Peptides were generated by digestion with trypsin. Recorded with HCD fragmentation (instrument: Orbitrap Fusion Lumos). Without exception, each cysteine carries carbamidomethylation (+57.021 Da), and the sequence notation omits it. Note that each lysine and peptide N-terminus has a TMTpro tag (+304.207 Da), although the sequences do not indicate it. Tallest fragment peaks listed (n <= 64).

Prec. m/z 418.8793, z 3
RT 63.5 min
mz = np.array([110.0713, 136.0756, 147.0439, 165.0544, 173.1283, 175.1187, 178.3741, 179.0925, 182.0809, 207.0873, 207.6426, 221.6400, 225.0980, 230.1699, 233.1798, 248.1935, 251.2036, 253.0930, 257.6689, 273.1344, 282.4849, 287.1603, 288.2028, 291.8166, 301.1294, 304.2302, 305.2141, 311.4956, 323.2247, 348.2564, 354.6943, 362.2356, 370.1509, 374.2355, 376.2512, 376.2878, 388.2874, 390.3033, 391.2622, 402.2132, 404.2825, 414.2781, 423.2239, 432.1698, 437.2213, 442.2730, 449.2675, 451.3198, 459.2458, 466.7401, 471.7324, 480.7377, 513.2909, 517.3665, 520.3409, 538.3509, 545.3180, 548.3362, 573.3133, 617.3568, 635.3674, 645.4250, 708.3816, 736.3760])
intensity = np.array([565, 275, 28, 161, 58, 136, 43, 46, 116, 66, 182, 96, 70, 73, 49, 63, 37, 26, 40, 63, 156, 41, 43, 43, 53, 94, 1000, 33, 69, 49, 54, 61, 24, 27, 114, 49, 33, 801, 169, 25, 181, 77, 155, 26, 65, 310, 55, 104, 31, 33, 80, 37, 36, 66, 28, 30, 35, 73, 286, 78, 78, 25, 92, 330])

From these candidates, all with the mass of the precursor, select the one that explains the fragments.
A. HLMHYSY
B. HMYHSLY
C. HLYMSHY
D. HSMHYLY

Candidate B. In terms of matched b and y ions, the counts are 4 for A, 8 for B, 3 for C and 4 for D.

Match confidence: probable, 95%
Assigned peaks:
- whole tag, 305.2141
- imm(H), 110.0713
- b3, 736.3760
- b1, 442.2730
- b2, 573.3133
- imm(Y), 136.0756
- y1, 182.0809
- b1++, 221.6400
- a3, 708.3816
- b5-H2O++, 471.7324
- a1, 414.2781
- b4++, 437.2213
- b2++, 287.1603
- b5++, 480.7377
- a2, 545.3180
- int MYH, 432.1698